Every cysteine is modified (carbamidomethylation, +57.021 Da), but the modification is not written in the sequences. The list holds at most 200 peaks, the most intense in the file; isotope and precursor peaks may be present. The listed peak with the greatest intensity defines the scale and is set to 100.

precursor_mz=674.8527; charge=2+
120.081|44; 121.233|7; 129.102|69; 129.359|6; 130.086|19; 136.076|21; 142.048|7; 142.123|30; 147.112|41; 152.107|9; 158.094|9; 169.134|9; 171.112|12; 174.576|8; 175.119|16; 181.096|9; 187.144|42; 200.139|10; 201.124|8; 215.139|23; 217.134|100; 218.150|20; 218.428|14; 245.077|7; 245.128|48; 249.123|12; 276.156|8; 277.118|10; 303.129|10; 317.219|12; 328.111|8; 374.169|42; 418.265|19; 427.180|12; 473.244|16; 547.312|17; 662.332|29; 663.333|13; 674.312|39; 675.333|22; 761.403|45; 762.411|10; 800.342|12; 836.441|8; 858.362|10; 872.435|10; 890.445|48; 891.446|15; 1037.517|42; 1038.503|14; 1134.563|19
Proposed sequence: ITPFEVDETVAK - 99%
Modifications: none | Molecular formula: C61H97N13O21 | Monoisotopic mass: 1347.6922 Da | Error: -1.0 ppm | Share of listed intensity explained: 72% | Source protein: Protein transport protein sec31 (sec31, Q4X0M4) | Protein positions: 406-417 | Taxon: Aspergillus fumigatus | Residues the ladder does not order: I1-T2
Fragment matches:
147.112 → y1
218.150 → y2
317.219 → y3
418.265 → y4
547.312 → y5
662.332 → y6
761.403 → y7
890.445 → y8
1037.517 → y9
1134.563 → y10
215.139 → b2
129.102 → y1-H2O
130.086 → y1-NH3
200.139 → y2-H2O
201.124 → y2-NH3
872.435 → y8-H2O
187.144 → a2
171.112 → int. VA
217.134 → int. PF-CO
245.077 → int. DE
245.128 → int. PF
249.123 → int. FE-CO
277.118 → int. FE
374.169 → int. PFE
120.081 → imm. F
663.333 → y6+i
762.411 → y7+i
891.446 → y8+i

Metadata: In terms of species, the sample is from Aspergillus fumigatus CEA10. The sample: strain: CEA10; extract: SDS buffer extract. Digest: trypsin. Note that the instrument was Q Exactive HF.